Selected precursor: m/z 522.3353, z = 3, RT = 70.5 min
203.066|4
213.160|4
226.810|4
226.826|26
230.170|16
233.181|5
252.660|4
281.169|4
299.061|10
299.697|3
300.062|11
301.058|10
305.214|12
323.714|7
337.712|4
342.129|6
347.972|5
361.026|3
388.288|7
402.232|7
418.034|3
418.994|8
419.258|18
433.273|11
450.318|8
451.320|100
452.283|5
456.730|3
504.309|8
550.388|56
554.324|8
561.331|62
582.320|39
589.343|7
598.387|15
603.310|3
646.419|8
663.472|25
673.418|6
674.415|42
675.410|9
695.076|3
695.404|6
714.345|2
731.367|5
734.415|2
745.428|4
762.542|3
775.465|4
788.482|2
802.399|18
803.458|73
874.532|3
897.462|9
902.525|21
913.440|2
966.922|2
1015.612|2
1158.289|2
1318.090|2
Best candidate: [TMTpro]-QAGIEVLVK[TMTpro]
Match probability: 0.99
Modifications: a TMTpro tag on the N-terminus and a TMTpro tag on K9 | Molecular formula: C59[13C]14H127N13[15N]4O19 | Calculated mass: 1563.9845 Da | Error: -0.3 ppm | Share of listed intensity explained: 57% | Bonds covered: 8 of 8 | Protein match: ABC transporter, substrate binding protein (appA, Q6ML31) | Precursor neutral mass: 1563.984 Da | Order not fixed by the main ion series: none
Ions assigned: 451.32 is y1, 550.39 is y2, 663.47 is y3, 762.54 is y4, 433.27 is b1, 504.31 is b2, 561.33 is b3, 674.42 is b4, 803.46 is b5, 902.53 is b6, 1015.61 is b7, 646.42 is a4, 775.47 is a5, 874.53 is a6, 213.16 is int(VL), 305.21 is intact tag

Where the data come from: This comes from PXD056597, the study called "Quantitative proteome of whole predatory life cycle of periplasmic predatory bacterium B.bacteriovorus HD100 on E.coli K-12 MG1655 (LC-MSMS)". The sample under study is from Bdellovibrio bacteriovorus HD100. Experimental condition: strain: HD100 and K-12 MG1655; material: cell pellet; genotype: wild type; medium: Ca/HEPES buffer. Proteolytic enzyme: trypsin. The experiment used Orbitrap Fusion Lumos as its mass spectrometer.